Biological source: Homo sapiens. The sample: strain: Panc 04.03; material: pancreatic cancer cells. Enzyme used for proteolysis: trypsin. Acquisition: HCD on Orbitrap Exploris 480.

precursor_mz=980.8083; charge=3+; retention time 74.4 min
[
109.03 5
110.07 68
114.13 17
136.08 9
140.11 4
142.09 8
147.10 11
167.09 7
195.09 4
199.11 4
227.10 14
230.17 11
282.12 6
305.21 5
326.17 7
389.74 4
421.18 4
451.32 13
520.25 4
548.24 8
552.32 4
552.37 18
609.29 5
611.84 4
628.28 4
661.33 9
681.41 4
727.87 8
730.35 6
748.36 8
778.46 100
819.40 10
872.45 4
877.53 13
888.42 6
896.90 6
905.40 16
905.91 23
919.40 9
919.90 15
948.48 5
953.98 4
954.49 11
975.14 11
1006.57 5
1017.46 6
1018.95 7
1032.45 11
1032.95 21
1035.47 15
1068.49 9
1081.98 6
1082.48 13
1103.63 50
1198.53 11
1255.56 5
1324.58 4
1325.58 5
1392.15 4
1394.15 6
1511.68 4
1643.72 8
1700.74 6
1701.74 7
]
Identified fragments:
- 110.07: Imm-H
- 136.08: Imm-Y
- 167.09: internal GH-CO
- 195.09: internal GH
- 199.11: internal PE-CO
- 227.10: internal PE
- 305.21: whole tag
- 326.17: internal PEV
- 389.74: y4^2+
- 421.18: internal GHPE
- 451.32: y1
- 520.25: a1
- 548.24: b1
- 552.32: y7^2+
- 552.37: y2
- 611.84: y8-H2O^2+
- 661.33: b2
- 681.41: y3
- 730.35: b3-H2O
- 748.36: b3
- 778.46: y4
- 819.40: b4
- 877.53: y5
- 888.42: b5-H2O
- 919.40: b14^2+
- 919.90: b14^2+ isotope
- 975.14: parent-NH3^3+
- 1006.57: y6
- 1017.46: b6-H2O
- 1032.45: b16^2+
- 1032.95: b16^2+ isotope
- 1035.47: b6
- 1081.98: b17^2+
- 1082.48: b17^2+ isotope
- 1103.63: y7
- 1198.53: b7
- 1255.56: b8
- 1324.58: b9-H2O
- 1325.58: b9-H2O isotope
- 1643.72: b12
- 1700.74: b13
- 1701.74: b13 isotope
Peptide candidates:
* (tmtpro)-Y(ph)LSASEYGSSVDGHPEVPETK(tmtpro) (confident)
Error: -1.9 ppm
Explained intensity: 75%
Species: Homo sapiens
Stretches of unproven order: S5-E6, S9-D12